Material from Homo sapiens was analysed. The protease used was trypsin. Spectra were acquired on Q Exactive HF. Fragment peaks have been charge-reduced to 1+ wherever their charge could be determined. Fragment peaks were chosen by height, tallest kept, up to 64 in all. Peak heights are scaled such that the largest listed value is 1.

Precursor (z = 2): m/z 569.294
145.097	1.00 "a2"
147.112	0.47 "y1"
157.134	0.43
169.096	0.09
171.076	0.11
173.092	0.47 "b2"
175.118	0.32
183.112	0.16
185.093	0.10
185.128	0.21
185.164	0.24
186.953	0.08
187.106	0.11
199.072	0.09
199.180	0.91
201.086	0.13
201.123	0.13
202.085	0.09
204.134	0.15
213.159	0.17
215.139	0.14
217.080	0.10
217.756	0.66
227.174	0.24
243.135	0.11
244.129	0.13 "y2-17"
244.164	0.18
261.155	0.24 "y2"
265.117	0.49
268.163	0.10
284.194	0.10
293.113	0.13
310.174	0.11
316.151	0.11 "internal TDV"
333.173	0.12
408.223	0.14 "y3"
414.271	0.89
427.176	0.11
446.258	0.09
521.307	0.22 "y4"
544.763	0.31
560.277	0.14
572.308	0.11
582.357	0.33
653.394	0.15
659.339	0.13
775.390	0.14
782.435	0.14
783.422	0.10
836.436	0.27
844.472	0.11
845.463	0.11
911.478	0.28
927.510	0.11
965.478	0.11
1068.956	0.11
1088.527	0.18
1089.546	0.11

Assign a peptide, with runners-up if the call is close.
TAETDVLFNK
How sure: high

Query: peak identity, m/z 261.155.
m/z 261.155 represents y2, namely the last 2 residues (NK), charge 1+.

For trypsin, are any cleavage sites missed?
Zero.